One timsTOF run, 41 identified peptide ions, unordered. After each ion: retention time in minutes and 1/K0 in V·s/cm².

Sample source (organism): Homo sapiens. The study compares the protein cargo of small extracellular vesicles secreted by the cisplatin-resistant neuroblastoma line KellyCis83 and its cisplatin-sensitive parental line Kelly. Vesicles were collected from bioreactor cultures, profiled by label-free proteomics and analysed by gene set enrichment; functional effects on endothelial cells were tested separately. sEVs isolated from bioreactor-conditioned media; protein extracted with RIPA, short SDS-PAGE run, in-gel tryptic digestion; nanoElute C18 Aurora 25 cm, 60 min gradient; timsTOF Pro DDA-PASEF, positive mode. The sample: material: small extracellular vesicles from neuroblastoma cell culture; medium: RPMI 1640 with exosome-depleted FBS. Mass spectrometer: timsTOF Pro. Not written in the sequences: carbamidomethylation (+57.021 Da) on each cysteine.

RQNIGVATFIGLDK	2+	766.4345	34.8	1.016
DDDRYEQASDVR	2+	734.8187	12.1	0.973
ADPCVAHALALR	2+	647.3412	23.5	0.964
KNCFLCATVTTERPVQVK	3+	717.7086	24.2	0.973
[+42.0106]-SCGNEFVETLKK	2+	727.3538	28.2	1.008
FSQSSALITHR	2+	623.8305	15.7	0.963
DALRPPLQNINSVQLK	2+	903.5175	34.0	1.130
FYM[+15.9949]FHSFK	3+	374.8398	23.9	0.711
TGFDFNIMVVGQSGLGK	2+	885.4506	49.8	1.078
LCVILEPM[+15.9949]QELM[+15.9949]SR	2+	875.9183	36.0	1.088
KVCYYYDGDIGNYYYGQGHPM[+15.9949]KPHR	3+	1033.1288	22.5	1.014
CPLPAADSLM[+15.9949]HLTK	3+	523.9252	27.9	0.834
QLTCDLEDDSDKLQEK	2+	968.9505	23.1	1.128
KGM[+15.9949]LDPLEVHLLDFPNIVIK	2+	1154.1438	51.2	1.258
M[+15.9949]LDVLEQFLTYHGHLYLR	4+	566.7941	49.7	0.853
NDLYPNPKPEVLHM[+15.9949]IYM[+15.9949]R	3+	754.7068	29.6	0.983
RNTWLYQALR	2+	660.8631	28.5	0.951
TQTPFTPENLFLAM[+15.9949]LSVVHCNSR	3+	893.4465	51.3	1.079
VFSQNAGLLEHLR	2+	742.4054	30.1	1.048
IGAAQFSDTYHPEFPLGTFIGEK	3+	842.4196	47.1	0.967
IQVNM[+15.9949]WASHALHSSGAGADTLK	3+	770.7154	27.2	0.945
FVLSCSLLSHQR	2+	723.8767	30.8	1.039
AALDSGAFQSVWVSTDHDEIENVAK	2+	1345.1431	41.9	1.297
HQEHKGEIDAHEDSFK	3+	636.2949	9.5	0.881
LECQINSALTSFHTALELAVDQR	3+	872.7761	52.9	0.982
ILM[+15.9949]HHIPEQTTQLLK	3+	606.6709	22.0	0.848
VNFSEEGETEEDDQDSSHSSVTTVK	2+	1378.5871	20.3	1.267
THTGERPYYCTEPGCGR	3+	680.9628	11.0	0.827
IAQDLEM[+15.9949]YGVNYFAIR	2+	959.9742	44.1	1.144
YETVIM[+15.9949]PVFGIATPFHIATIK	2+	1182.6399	51.8	1.275
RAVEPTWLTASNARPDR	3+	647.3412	21.6	0.930
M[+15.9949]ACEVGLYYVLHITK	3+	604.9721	41.8	0.896
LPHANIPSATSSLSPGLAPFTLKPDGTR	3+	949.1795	39.4	1.105
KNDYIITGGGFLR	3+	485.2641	24.6	0.797
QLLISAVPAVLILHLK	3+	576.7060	56.4	0.906
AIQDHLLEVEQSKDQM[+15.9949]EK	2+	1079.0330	21.5	1.273
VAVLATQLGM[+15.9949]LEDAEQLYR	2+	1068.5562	47.9	1.197
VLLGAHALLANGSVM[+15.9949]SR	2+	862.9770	29.0	1.137
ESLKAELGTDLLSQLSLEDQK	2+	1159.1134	46.3	1.244
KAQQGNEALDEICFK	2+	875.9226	25.9	1.073
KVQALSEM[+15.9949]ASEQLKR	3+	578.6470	14.6	0.852